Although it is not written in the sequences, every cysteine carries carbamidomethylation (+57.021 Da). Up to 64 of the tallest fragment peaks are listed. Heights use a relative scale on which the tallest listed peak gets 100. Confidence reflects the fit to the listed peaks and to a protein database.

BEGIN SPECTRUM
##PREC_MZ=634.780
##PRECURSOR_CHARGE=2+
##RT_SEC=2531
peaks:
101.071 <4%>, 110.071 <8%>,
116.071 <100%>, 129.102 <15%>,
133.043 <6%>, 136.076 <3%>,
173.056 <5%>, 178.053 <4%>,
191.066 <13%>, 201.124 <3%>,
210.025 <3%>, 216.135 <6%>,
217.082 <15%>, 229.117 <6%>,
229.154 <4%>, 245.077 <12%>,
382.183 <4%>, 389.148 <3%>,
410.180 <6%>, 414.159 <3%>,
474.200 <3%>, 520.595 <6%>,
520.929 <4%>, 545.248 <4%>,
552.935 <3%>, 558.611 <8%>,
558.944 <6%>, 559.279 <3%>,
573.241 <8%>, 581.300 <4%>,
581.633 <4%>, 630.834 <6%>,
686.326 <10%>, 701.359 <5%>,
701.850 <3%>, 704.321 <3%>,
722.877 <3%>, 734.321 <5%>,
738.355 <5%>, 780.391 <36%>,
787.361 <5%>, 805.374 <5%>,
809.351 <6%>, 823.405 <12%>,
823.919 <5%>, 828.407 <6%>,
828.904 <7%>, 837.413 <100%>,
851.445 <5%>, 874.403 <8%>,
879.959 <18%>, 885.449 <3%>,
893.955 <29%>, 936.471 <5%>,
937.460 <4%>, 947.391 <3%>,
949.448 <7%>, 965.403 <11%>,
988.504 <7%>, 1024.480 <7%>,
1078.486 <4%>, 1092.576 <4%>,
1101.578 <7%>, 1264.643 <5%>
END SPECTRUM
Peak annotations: 191.066 is y2+ +DG | 809.351 is y7+ | 1024.480 is y9+ +SK | 245.077 is b2+ +DE | 704.321 is b6+ | 805.374 is b7+ +T | 965.403 is b8+ +C | 1078.486 is b9+ +L | 173.056 is y2-H2O+ | 787.361 is b7-H2O+ | 947.391 is b8-H2O+ | 474.200 is b8-H2O++ | 217.082 is a2+ | 133.043 is Imm-C(cam)
Matches:
1) DESKPFTCLDG 99%
Mods: only the fixed ones
Matched intensity: 16%
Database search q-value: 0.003
From protein: Glucosidase 2 subunit beta (PRKCSH, P14314)
Measured neutral mass: 1267.545 Da

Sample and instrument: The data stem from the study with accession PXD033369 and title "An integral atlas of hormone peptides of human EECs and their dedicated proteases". Organism of origin: Homo sapiens. Recorded for this sample: genotype: wild type. Protease digestion: not performed. These spectra were measured on Orbitrap Exploris 480.